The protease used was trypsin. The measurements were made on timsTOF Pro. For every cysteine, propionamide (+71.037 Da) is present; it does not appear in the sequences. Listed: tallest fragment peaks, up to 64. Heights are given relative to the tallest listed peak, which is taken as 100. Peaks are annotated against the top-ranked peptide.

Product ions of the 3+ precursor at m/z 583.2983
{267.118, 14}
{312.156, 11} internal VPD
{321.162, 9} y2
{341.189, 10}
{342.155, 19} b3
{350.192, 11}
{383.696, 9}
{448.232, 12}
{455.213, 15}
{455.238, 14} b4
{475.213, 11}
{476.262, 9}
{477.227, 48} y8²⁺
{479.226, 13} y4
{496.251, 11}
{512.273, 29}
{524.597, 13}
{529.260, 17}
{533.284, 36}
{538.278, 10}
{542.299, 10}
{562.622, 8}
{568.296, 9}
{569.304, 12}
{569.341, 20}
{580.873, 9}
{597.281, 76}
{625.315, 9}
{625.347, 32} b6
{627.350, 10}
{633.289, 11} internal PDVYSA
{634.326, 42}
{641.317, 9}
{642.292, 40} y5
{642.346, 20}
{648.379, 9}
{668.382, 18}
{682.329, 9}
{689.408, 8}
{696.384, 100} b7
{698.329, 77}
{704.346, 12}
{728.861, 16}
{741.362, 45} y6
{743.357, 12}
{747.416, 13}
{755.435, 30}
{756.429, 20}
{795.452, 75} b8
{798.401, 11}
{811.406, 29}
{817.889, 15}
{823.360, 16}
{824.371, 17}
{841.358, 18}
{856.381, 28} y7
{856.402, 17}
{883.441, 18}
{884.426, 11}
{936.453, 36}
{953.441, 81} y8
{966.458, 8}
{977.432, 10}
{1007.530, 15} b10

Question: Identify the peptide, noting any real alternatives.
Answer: FGHIGIAVPDVYSACK
Est. probability: 99%

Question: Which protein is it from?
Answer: Lactoylglutathione lyase (GLO1, Q04760), residues 125 to 140.